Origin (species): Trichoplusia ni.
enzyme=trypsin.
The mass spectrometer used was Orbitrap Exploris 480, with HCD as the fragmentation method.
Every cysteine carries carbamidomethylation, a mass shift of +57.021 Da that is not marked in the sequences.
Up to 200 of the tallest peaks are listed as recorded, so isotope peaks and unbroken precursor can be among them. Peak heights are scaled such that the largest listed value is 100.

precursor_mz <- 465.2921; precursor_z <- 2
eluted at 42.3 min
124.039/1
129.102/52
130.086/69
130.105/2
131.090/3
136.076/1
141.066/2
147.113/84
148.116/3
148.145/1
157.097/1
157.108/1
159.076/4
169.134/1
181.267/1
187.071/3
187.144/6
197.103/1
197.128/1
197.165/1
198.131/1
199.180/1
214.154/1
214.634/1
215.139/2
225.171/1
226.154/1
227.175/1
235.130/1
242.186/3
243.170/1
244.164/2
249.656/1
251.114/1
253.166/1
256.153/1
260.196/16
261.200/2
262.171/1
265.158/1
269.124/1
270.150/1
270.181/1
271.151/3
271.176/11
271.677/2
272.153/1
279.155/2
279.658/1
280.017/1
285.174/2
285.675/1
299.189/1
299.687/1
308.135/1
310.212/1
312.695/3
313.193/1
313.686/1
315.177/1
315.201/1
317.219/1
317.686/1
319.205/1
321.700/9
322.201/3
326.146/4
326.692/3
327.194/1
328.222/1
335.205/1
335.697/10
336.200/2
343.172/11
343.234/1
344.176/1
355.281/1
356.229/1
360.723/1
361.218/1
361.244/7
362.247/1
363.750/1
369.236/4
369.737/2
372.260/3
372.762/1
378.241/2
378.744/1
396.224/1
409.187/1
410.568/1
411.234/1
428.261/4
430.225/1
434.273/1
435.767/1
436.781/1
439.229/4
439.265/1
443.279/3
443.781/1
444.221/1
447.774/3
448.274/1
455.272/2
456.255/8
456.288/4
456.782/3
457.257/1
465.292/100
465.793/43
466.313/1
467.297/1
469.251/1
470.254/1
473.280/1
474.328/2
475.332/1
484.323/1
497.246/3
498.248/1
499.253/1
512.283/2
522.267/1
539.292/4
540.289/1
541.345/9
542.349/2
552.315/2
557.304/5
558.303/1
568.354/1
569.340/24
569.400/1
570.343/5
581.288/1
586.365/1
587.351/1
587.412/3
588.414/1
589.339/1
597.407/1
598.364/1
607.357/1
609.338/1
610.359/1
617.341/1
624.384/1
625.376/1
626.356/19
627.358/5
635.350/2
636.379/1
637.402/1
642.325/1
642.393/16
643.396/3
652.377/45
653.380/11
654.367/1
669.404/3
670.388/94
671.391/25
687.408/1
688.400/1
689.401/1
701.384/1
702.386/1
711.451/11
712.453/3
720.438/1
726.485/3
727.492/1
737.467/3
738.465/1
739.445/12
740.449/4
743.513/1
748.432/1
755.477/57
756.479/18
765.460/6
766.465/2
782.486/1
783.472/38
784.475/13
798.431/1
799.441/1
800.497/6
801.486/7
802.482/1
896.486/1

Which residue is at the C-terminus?
Lysine, i.e. K.

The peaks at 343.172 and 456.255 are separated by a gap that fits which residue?
A difference of 113.083 is observed; it matches leucine or isoleucine (L/I), residue mass 113.084.

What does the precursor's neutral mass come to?
Neutral mass: 928.570 Da; formula: (m/z − 1.00728) × 2.

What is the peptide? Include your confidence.
1. GERIITIK 0.99

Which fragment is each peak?
precursor++	465.292
b6	670.388
y1	147.113
y1-NH3	130.086
a7	755.477
y1-H2O	129.102
b6-H2O	652.377
precursor++ M+1	465.793
b7	783.472
b6 M+1	671.391
b5	569.340
a7 M+1	756.479
a6	642.393
y2	260.196
b7 M+1	784.475
b6-H2O M+1	653.380
b3	343.172
b6++	335.697
a5	541.345
b4	456.255
y3	361.244
b7-H2O	765.460
IT-CO internal	187.144
b5 M+1	570.343
a4	428.261
b3-NH3	326.146
a2	159.076
b4-NH3	439.229
precursor-H2O++	456.288
precursor-NH3++	456.782
y6++	372.260
a6 M+1	643.396
y6-NH3	726.485
y1 M+1	148.116
b6-H2O++	326.692
b2	187.071
y5	587.412
y2-H2O	242.186
y1-NH3 M+1	131.090
a5 M+1	542.349
y1-H2O M+1	130.105
b6++ M+1	336.200
y4	474.328
IT internal	215.139
b7-H2O M+1	766.465
y2 M+1	261.200
b5++	285.174
b5-NH3	552.315
y6++ M+1	372.762
RIIT internal	484.323
b4 M+1	457.257
y5-H2O	569.400
y3 M+1	362.247
IIT internal	328.222
IT-H2O internal	197.128
IIT-H2O internal	310.212
b3 M+1	344.176
a3	315.177
II internal	227.175
y6-NH3 M+1	727.492
y2-NH3	243.170
y5 M+1	588.414
y7++	436.781
y6	743.513
y3-H2O	343.234
y4 M+1	475.332
b6-H2O++ M+1	327.194
y6-NH3++	363.750
II-CO internal	199.180
b5++ M+1	285.675
IT-H2O internal M+1	198.131

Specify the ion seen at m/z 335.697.
The identity of the m/z 335.697 peak is b6++: the first 6 residues (GERIIT), charge 2+.

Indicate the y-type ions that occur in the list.
y1, y2, y3, y4, y5, y6 and y7.